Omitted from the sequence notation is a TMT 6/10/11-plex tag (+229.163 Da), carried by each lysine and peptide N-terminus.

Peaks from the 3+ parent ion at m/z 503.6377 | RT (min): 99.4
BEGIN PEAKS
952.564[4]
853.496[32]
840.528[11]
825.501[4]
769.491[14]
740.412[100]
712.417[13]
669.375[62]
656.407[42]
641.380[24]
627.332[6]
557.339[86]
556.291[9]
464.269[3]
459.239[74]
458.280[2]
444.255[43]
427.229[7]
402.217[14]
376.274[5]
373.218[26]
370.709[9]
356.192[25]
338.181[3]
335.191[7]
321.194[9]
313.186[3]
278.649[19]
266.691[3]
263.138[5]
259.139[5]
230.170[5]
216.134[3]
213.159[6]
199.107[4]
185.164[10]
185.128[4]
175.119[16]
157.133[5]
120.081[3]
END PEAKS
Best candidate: GDGPIALVLAPTR (confident)
Molecular formula: C65[13C]4H118N17[15N]O19
Precursor error: -0.8 ppm
Explained intensity: 89%
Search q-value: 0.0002
Neutral mass: 1507.891 Da
Labelled peaks: 157.133 internal IA-CO, 175.119 y1, 185.128 internal IA, 185.164 internal LV-CO, 199.107 internal PT, 213.159 internal LV, 230.170 whole tag, 259.139 y2-NH3, 356.192 y3-NH3, 373.218 y3, 402.217 b2, 427.229 y4-NH3, 444.255 y4, 459.239 b3, 556.291 b4, 557.339 y5, 641.380 a5, 656.407 y6, 669.375 b5, 712.417 a6, 740.412 b6, 769.491 y7, 825.501 a7, 840.528 y8, 853.496 b7, 952.564 b8

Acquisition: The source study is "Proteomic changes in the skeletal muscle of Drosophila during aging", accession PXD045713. The sample is from Drosophila melanogaster. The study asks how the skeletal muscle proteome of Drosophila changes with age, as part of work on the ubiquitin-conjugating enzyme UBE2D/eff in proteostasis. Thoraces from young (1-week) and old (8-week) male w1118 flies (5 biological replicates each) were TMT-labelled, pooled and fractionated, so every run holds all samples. Conditions of this sample: run type: fraction series; strain: w1118; material: thorax (skeletal muscle), male; mixed conditions: age 1 week and 8 weeks; fraction: 1. The digest was prepared with trypsin. Fragmentation was carried out by HCD, with Orbitrap Fusion as the instrument.